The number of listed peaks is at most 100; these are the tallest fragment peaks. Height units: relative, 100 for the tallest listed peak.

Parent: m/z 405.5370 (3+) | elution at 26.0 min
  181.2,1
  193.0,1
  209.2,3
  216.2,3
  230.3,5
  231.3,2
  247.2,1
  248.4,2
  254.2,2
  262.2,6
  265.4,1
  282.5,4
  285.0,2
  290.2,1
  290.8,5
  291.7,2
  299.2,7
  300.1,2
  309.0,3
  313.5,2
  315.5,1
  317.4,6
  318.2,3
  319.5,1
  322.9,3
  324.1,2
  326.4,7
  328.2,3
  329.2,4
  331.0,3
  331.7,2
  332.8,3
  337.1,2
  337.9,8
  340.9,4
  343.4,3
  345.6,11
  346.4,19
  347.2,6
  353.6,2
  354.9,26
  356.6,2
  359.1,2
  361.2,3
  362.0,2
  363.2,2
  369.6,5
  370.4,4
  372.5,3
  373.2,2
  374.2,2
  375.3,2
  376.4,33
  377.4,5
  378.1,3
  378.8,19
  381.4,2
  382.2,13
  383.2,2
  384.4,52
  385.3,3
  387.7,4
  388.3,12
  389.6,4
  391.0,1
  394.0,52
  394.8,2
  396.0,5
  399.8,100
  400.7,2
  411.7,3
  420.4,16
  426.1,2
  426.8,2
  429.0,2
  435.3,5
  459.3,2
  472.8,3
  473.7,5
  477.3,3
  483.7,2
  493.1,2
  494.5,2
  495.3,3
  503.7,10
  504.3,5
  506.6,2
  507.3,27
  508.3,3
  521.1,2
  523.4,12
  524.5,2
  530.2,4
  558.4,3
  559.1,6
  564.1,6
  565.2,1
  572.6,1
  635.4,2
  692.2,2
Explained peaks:
209.2,b2
346.4,b3
376.4,y1
377.4,y1 M+1
382.2,y7+++
399.8,precursor-H2O+++
420.4,b7++
477.3,b4
503.7,y6++
523.4,y2
524.5,y2 M+1
First choice: AHHMSQM[Oxidation]K[TMT6plex]
Probability: 0.65
Next best: AHHM[Oxidation]SQMK[TMT6plex] (confidence 0.30)
Positional isomers that this scan does not fully resolve.
Protein match: Adenosylhomocysteinase (PAPYR_7721, A0ABQ8UEP3)
Taxon: Paratrimastix pyriformis

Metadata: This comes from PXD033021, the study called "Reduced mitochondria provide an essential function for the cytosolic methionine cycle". The sample is from Paratrimastix pyriformis. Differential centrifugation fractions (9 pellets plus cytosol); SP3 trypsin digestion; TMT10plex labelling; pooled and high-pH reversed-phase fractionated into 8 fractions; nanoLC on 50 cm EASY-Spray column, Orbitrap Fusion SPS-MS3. The digest was prepared with trypsin. For these measurements the instrument was Orbitrap Fusion and fragmentation was done by CID. Low-resolution MS/MS; allow 0.5 m/z on fragment masses.